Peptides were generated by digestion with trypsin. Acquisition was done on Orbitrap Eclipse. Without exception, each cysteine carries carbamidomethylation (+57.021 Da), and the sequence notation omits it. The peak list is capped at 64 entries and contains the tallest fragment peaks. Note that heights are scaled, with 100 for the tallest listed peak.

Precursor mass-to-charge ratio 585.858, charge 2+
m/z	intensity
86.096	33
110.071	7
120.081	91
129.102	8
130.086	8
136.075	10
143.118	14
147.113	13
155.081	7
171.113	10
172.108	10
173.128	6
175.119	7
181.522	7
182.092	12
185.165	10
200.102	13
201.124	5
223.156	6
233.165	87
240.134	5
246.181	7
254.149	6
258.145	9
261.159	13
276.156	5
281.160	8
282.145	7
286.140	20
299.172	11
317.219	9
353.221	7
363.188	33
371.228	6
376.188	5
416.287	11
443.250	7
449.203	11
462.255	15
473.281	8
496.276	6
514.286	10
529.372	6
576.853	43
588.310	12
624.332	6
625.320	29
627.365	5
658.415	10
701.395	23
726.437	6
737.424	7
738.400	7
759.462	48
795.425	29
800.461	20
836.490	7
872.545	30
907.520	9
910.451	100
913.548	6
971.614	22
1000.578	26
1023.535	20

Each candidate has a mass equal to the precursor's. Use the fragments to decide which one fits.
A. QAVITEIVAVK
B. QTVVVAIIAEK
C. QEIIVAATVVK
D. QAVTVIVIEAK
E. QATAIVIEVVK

Selected: A, QAVITEIVAVK. Ion matches (b and y): 11 for A, 2 for B, 2 for C, 5 for D and 4 for E.

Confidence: 99%
Marked peaks: 147.113 y1 | 246.181 y2 | 317.219 y3 | 416.287 y4 | 529.372 y5 | 658.415 y6 | 759.462 y7 | 872.545 y8 | 971.614 y9 | 200.102 b2 | 299.172 b3 | 129.102 y1-H2O | 130.086 y1-NH3 | 371.228 y7-H2O++ | 182.092 b2-H2O | 281.160 b3-H2O | 282.145 b3-NH3 | 496.276 b5-NH3 | 624.332 b6-H2O | 625.320 b6-NH3 | 737.424 b7-H2O | 738.400 b7-NH3 | 836.490 b8-H2O | 907.520 b9-H2O | 172.108 a2 | 576.853 precursor-H2O++ | 443.250 int. VITE | 86.096 imm. L/I